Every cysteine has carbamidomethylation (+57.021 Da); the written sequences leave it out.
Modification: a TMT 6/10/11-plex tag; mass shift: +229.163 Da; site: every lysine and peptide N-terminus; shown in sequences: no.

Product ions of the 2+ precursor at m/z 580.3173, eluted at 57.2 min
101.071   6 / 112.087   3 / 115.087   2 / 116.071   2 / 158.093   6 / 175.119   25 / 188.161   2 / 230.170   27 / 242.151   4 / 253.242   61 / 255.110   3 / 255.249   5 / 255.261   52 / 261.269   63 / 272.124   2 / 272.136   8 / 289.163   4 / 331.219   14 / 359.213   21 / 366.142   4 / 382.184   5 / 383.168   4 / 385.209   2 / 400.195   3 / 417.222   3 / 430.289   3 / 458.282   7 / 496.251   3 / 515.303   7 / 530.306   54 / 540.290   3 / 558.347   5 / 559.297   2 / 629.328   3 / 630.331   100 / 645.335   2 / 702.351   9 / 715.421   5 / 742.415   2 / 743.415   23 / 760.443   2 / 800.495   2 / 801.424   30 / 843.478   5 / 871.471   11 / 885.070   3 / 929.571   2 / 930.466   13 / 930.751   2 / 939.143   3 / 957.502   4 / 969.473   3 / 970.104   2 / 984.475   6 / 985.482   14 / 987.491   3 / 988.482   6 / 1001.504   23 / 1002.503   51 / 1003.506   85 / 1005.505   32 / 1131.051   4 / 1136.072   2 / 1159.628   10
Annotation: Imm-Q 101.071, Imm-R-NH3 112.087, y1-NH3 158.093, y1 175.119, cleaved tag 230.170, internal VGD 272.124, y2-NH3 272.136, y2 289.163, a1 331.219, b1 359.213, internal VGDL 385.209, y3-NH3 400.195, y3 417.222, a2 430.289, b2 458.282, b3 515.303, y4 530.306, b4 630.331, y5 645.335, y6 702.351, a5 715.421, b5 743.415, y7 801.424, a6 843.478, b6 871.471, p 1159.628
Assignment: EVGDLQNR
Reliability: 99%
Modified residues: only the fixed ones
Calculated monoisotopic mass: 1158.6196 Da
Explained intensity: 44%
Backbone bonds with an ion: 7 of 7
Taxon: Mytilus galloprovincialis
Residues the ladder does not order: none

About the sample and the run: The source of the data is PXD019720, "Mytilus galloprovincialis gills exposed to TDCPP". The specimen is from Mytilus galloprovincialis. Experimental condition: run type: fraction series; material: gills; mixed conditions: control, solvent control (acetone) and TDCPP 10 µg/L at 7 and 28 days; extract: high pH reversed-phase peptide fraction; fraction: fraction 1. The proteins underwent trypsin digestion. The mass spectrometer was LTQ Orbitrap Elite.